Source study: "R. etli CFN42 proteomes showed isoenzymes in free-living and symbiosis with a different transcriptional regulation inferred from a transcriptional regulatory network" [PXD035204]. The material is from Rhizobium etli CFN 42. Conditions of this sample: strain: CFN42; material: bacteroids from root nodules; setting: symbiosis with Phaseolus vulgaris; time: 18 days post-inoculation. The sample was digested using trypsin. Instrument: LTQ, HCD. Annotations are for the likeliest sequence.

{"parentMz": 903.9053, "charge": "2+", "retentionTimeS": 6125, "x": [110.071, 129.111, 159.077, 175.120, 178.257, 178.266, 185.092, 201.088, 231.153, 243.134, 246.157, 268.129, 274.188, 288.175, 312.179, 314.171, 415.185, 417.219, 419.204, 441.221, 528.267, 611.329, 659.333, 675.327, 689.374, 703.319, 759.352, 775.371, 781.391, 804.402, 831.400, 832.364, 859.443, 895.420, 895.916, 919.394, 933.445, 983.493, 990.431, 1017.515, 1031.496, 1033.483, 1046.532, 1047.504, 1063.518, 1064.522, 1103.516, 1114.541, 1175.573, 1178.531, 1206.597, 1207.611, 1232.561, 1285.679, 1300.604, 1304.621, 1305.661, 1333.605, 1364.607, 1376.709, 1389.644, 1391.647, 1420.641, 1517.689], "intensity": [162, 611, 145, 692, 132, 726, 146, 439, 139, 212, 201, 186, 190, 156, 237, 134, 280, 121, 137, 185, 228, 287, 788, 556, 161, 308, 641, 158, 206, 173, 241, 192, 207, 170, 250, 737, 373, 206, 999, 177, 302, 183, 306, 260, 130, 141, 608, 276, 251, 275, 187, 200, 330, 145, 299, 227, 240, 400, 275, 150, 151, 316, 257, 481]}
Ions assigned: 110.071 imm(H), 159.077 b2, 175.120 y1, 312.179 y2, 314.171 internal ELA, 415.185 internal PSTE, 441.221 y3, 528.267 internal PSTEL, 703.319 y5, 759.352 y13^2, 832.364 y6, 919.394 y7, 990.431 y8, 1103.516 y9, 1232.561 y10, 1333.605 y11, 1420.641 y12, 1517.689 y13
Leading candidate: TGMPSTELASEFDEHR
Confidence in the match: 99%
Next best: none
PTMs: none
Molecular formula: C75H115N21O29S
Calculated monoisotopic mass: 1805.7890 Da
Precursor mass error: +3.9 ppm
Matched intensity: 38%
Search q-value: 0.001
Measured neutral mass: 1805.796 Da
Order not fixed by the main ion series: T1-G2, F12-D13